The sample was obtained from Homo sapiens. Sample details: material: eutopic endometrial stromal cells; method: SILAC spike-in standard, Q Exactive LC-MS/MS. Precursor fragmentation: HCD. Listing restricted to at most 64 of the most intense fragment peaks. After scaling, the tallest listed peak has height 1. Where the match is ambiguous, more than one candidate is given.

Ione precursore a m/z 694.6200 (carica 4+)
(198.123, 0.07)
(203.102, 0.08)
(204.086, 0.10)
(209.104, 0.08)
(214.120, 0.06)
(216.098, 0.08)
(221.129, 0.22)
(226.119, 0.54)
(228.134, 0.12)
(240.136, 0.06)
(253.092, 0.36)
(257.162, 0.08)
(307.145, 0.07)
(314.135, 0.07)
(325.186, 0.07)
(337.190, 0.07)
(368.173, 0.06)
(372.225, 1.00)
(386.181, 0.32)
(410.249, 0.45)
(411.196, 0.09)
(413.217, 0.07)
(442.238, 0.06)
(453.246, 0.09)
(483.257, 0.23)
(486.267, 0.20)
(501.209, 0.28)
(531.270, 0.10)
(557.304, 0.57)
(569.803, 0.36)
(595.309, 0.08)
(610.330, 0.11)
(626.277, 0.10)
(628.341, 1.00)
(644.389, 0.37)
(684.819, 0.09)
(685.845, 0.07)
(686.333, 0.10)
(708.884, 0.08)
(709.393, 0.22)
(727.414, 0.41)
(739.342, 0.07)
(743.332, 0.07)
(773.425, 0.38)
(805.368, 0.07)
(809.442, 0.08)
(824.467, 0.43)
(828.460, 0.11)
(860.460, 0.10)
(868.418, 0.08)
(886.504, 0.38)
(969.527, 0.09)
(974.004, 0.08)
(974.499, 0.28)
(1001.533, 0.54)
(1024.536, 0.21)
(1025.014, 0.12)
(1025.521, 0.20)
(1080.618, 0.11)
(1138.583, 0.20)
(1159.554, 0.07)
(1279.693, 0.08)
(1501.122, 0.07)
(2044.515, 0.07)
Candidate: KSGAAAAAVTTETAQHAQGAKPQVQPQK picked at isotope +1
Confidence: 75%
Other possibilities: KSGAAAAAVTTETAQ(deam)HAQGAKPQVQPQK [10%]
The 1 Da shift has two readings: isotope or deamidation.
Protein: Ferrochelatase, mitochondrial (FECH, P22830) | Location: 37-64 | Organism: Homo sapiens | Measured neutral mass: 2774.451 Da (M+1 peak)
Identified fragments (first sequence): 198.123 = b2-H2O; 214.120 = internal AAA; 216.098 = internal SGA; 257.162 = y2-H2O; 325.186 = internal PQV; 372.225 = y3; 453.246 = internal PQVQ; 483.257 = y4-NH3; 486.267 = b6; 557.304 = b7; 610.330 = b8-H2O; 628.341 = b8; 708.884 = y13++; 709.393 = b9-H2O; 727.414 = b9; 824.467 = y7; 828.460 = b10; 974.004 = y18++; 974.499 = y18++ 13C; 1024.536 = b22++; 1080.618 = y10